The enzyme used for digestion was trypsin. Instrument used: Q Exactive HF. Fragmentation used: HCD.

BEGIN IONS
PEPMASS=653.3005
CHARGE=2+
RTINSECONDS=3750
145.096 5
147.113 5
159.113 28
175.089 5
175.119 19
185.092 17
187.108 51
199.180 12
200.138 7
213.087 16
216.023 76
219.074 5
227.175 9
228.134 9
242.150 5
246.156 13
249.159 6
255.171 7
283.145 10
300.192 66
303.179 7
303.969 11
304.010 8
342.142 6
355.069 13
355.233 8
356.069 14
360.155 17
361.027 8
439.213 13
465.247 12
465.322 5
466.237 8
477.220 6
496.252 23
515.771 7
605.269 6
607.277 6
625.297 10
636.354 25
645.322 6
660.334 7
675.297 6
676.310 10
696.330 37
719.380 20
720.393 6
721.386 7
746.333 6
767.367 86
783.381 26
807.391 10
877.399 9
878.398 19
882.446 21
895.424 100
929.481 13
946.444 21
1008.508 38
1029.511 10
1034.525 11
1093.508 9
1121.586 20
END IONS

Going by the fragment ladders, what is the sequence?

The neutral mass is 1304.586 Da for the 2+ precursor at m/z 653.3005.

The y ions, taken from the C-terminus, build up from water plus a proton (19.018):
y1 175.119: +156.101 = R
y2 303.179: +128.060 = Q
y3 466.237: +163.058 = Y
y5 636.354: +170.117 = a gap (could be A + V, or G + L/I, in either order)
y6 783.381: +147.027 = M(+15.99)
y7 946.444: +163.063 = Y
y8 1093.508: +147.064 = F
Taking the last y ion from MH+ leaves 212.09 = a gap (could be D + P, in either order)

For the b series, read from the N-terminus and start from a proton (1.007):
b2 213.087: +212.080 = a gap (could be D + P, in either order)
b3 360.155: +147.068 = F

Reading, N- to C-terminus: [212.080]FYM(ox)[170.117]YQR (unresolved stretches are given as masses).

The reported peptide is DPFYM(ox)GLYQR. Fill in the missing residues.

Gap 212.080 -> DP (212.080)
Gap 170.117 -> GL (170.106)
Total: 1304.586 Da calculated, 1304.586 Da from the precursor.

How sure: confident, 99%
Fragment matches: 783.381 y_6, 636.354 y_5, 946.444 y_7, 882.446 y_7-CH4SO, 719.380 y_6-CH4SO, 175.119 y_1, 185.092 a_2, 360.155 b_3, 213.087 b_2, 1029.511 y_8-CH4SO, 1093.508 y_8, 466.237 y_3, 303.179 y_2, 342.142 b_3-H2O